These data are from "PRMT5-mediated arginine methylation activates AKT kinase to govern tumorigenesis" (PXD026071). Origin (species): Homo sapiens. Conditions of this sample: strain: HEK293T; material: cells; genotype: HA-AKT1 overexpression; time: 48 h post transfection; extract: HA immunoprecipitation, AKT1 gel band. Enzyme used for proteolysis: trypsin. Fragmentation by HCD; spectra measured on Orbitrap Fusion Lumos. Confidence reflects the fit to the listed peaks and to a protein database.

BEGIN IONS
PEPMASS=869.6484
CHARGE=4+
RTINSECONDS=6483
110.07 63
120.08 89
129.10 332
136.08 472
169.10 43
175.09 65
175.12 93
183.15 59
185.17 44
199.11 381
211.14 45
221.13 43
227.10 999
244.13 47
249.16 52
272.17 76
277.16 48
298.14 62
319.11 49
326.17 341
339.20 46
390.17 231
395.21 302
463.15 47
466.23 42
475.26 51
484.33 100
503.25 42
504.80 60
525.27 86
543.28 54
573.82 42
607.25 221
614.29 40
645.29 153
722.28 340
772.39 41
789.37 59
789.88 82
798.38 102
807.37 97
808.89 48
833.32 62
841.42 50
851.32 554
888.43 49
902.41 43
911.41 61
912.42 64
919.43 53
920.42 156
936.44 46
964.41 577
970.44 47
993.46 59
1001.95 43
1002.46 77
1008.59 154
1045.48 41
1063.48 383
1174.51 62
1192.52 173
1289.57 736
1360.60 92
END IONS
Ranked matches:
1) EGIKDGATM[+15.9949]KTFC[+57.0215]GTPEYLAPEVLEDN[-17.0265]DYGR - 75%
2) another sequence or form - 25%
Ion assignments: 120.08 (imm F), 136.08 (imm Y), 169.10 (int. AP), 175.12 (y1), 199.11 (int. TP), 227.10 (int. PE), 244.13 (int. KD), 249.16 (int. YL-CO), 277.16 (int. YL), 298.14 (int. APE), 319.11 (int. C[+57.0215]GT), 326.17 (int. PEV), 390.17 (int. PEY), 395.21 (y3), 503.25 (int. PEYL), 525.27 (b5-H2O), 543.28 (b5), 607.25 (y5), 645.29 (y11++), 722.28 (y6), 772.39 (b8), 798.38 (b15-H2O++), 807.37 (b15++), 833.32 (y7-H2O), 851.32 (y7), 902.41 (b9-NH3), 911.41 (b17-H2O++), 919.43 (b9), 920.42 (b17++), 964.41 (y8), 1001.95 (b18++), 1002.46 (y18-NH3++), 1063.48 (y9), 1174.51 (y10-H2O), 1192.52 (y10), 1289.57 (y11), 1360.60 (y12)